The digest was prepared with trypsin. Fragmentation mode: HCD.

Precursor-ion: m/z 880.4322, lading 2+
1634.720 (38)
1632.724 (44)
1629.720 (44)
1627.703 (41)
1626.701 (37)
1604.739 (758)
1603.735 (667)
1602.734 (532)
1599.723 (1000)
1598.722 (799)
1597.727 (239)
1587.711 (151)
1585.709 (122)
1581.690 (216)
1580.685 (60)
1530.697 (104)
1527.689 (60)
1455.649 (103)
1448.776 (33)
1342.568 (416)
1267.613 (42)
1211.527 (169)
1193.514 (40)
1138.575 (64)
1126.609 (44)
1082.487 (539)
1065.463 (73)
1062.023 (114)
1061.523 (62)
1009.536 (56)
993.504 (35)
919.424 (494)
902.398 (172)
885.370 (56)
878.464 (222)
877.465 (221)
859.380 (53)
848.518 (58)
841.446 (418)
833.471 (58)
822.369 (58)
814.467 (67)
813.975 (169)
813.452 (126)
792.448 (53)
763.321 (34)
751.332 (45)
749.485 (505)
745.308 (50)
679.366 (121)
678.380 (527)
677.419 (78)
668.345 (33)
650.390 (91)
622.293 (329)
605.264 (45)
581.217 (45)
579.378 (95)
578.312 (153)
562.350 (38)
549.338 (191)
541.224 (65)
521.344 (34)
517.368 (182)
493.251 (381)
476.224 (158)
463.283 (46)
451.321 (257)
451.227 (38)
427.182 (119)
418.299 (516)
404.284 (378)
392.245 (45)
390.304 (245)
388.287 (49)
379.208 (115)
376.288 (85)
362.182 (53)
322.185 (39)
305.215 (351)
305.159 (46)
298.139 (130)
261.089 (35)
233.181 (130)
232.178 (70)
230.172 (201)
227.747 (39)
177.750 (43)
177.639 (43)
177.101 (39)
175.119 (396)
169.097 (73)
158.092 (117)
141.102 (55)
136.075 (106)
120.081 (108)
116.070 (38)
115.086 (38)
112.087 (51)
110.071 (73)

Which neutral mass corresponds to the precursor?
In daltons, 1758.850, from (m/z − 1.00728) × 2.

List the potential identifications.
{"[TMTpro]-LMEYPAEENGFR": "99%"}

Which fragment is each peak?
mz,ion
112.087,immonium R-NH3
120.081,immonium F
136.075,immonium Y
158.092,y1-NH3+
175.119,y1+
298.139,int PAE
305.159,y2-NH3+
305.215,tag ion
322.185,y2+
362.182,y3-NH3+
379.208,y3+
390.304,a1+
418.299,b1+
427.182,int PAEE
476.224,y4-NH3+
493.251,y4+
521.344,a2+
541.224,int PAEEN
549.338,b2+
605.264,y5-NH3+
622.293,y5+
650.390,a3+
678.380,b3+
751.332,y6+
813.452,a4+
822.369,y7+
841.446,b4+
902.398,y8-NH3+
919.424,y8+
1009.536,b6+
1065.463,y9-NH3+
1082.487,y9+
1138.575,b7+
1193.514,y10-H2O+
1211.527,y10+
1267.613,b8+
1342.568,y11+

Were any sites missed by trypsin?
No site was missed.

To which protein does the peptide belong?
Autophagy protein 5 (ATG5, Q9H1Y0), residues 172 to 183.

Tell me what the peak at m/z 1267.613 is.
What appears at m/z 1267.613 is b8+, namely the first 8 residues (LMEYPAEE), charge 1+.

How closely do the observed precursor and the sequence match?
m/z (calc) = 880.4359; error = -4.2 ppm.